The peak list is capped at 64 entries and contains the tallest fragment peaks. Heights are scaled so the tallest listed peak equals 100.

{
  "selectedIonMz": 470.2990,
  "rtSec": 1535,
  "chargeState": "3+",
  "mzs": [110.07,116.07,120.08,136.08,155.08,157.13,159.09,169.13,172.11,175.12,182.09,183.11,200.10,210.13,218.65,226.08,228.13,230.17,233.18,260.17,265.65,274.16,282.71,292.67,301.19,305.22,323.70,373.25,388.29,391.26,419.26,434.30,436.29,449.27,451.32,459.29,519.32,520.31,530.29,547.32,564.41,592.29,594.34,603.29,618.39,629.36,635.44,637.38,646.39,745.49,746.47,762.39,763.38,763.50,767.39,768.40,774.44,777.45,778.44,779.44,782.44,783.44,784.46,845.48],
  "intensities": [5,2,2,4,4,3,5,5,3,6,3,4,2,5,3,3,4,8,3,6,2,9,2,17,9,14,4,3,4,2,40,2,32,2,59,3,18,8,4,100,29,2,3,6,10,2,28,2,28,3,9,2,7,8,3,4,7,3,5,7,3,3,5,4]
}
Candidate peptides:
* (+304.21)-NQVQALK(+304.21) [very high, 99%]
Chemical formula: C50[13C]14H111N13[15N]4O17
Monoisotopic mass: 1407.8695 Da
Cleavages seen: 6 of 6
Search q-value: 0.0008
Protein: DNA polymerase epsilon subunit 2 (POLE2, P56282)
Protein positions: 333-339
Taxon: Homo sapiens
Identified fragments:
  547.32 b2
  451.32 y1
  419.26 b1
  564.41 y2
  646.39 b3
  635.44 y3
  519.32 a2
  305.22 intact tag
  618.39 a3
  746.47 y4-NH3
  763.50 y4
  774.44 b4
  530.29 b2-NH3
  845.48 b5
  228.13 int. QV
  172.11 int. QA-CO
  745.49 y4-H2O
  391.26 a1
  629.36 b3-NH3
  282.71 y2++
  200.10 int. QA

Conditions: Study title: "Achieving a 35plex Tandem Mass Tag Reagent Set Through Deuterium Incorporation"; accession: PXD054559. The sample derives from Homo sapiens. Sample details: material: cells. Enzyme: trypsin. Precursors were fragmented using HCD.